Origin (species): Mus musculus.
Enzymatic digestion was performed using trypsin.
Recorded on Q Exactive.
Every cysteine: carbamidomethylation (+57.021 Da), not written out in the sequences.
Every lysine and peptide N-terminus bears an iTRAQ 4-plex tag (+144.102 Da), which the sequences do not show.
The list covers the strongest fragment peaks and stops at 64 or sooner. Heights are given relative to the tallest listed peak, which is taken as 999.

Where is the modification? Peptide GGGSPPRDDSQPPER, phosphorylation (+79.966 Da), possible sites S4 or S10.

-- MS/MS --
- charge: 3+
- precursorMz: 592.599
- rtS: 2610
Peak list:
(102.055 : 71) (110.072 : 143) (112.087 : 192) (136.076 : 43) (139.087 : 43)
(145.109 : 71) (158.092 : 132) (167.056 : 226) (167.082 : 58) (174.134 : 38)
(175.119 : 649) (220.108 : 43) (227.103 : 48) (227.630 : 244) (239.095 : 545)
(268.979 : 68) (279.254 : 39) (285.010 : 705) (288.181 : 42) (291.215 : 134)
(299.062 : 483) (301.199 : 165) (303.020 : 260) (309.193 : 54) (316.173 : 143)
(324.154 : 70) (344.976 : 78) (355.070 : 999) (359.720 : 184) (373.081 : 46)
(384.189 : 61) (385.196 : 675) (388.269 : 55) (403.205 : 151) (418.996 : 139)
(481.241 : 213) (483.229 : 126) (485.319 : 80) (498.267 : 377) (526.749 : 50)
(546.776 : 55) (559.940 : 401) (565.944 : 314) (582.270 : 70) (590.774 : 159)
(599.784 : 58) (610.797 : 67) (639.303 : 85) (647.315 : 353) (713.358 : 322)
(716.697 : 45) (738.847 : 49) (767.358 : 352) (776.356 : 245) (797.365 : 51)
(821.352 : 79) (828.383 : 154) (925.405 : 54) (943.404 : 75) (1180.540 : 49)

With the modification at S4, the peptide reads GGGS[+79.9663]PPRDDSQPPER. Fits S4, not S10: y11++ at 647.315, y6 at 713.358 and y7 at 828.383.

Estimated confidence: 99%
Assignments:
y1	175.119
y4	498.267
y6	713.358
y7	828.383
y8	943.404
y11++	647.315
b3	316.173
y1-NH3	158.092
y3-NH3	384.189
y4-NH3	481.241
y8-H2O	925.405
y14-H3PO4++	738.847
b4-H3PO4	385.196
b9-H3PO4++	483.229
b10-H3PO4++	526.749
b11-H3PO4	1180.540
b11-H3PO4++	590.774
b12-H3PO4++	639.303
a1	174.134
a3	288.181
p-H3PO4+++	559.940
internal PPE	324.154
E immonium	102.055
R-NH3 immonium	112.087
intact tag	145.109